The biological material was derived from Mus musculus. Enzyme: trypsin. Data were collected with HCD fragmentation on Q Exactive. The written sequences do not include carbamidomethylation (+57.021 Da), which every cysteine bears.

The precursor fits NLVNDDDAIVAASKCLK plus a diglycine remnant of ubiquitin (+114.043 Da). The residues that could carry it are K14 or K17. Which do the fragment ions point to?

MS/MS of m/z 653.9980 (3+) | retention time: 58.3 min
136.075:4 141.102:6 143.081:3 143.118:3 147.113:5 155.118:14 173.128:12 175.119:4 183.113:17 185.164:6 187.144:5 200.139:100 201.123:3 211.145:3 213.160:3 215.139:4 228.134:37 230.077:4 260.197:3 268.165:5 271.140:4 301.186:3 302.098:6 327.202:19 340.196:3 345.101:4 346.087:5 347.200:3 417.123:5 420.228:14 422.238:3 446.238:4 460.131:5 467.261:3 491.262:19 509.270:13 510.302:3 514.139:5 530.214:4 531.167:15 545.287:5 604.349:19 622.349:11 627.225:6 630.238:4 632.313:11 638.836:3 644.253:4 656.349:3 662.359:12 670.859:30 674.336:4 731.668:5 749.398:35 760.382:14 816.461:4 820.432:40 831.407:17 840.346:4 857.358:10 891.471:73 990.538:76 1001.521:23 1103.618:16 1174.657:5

When tested against y1 at 147.113, y2 at 260.197 and y3 at 420.228, the placement at K14 holds and the placement at K17 does not. Result: site K14, NLVNDDDAIVAASK[GG]CLK.

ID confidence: 99%
Fragment assignments: y1 = 147.113 | y2 = 260.197 | y3 = 420.228 | y4 = 662.359 | y5 = 749.398 | y6 = 820.432 | y7 = 891.471 | y7++ = 446.238 | y8 = 990.538 | y9 = 1103.618 | y10 = 1174.657 | y13++ = 760.382 | b2 = 228.134 | b3 = 327.202 | b8 = 857.358 | a2 = 200.139 | AA internal = 143.081 | LV-CO internal = 185.164 | LV internal = 213.160 | ND internal = 230.077 | DDA internal = 302.098 | NDD internal = 345.101 | DDD internal = 346.087 | DDDA internal = 417.123 | NDDD internal = 460.131